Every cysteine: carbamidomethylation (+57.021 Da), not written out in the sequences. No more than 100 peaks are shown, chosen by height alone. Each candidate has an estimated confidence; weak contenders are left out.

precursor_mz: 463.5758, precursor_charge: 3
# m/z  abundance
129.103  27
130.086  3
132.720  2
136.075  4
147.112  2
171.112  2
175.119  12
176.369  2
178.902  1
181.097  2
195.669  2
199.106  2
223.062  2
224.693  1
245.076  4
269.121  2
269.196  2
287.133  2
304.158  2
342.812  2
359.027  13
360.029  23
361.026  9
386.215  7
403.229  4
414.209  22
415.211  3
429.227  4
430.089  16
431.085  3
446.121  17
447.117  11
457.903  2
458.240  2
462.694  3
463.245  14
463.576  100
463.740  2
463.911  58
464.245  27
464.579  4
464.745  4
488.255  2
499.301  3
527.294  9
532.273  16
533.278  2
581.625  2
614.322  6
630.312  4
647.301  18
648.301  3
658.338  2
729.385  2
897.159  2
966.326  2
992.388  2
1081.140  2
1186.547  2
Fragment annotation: y1 at 175.119, y2-NH3 at 287.133, y2 at 304.158, a4 at 386.215, y3 at 403.229, b4 at 414.209, b4 iso1 at 415.211, b8 2+ at 429.227, precursor-NH3 3+ at 457.903, precursor-NH3 3+ iso1 at 458.240, precursor 3+ at 463.576, precursor 3+ iso1 at 463.911, precursor 3+ iso2 at 464.245, precursor 3+ iso3 at 464.579, y8 2+ at 488.255, a5 at 499.301, b5 at 527.294, y4 at 532.273, y4 iso1 at 533.278, b6 at 614.322, y5 at 647.301, y5 iso1 at 648.301
Putative peptide: RAGELSKDEVER
Match probability: 0.99
Other possibilities: n/a
Mods: none
Chemical formula: C56H97N19O22
Theoretical neutral mass: 1387.7056 Da
Error: +0.0 ppm
Bonds covered: 8 of 11
Source protein: Small ribosomal subunit protein uS13 (rps18, Q869U7)
Organism: Dictyostelium discoideum
Observed mass: 1387.706 Da
Residues whose order the peaks leave open: R1-E4

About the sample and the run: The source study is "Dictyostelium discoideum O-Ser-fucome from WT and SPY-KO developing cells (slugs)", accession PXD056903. Sample origin: Dictyostelium discoideum. The sample: strain: AX3; genotype: wild type; treatment: immunoprecipitation with anti-O-Ser-fucose antibody; extract: anti-FOS immunoprecipitate. Proteins were subjected to digestion with trypsin. Instrument: Q Exactive Plus, HCD.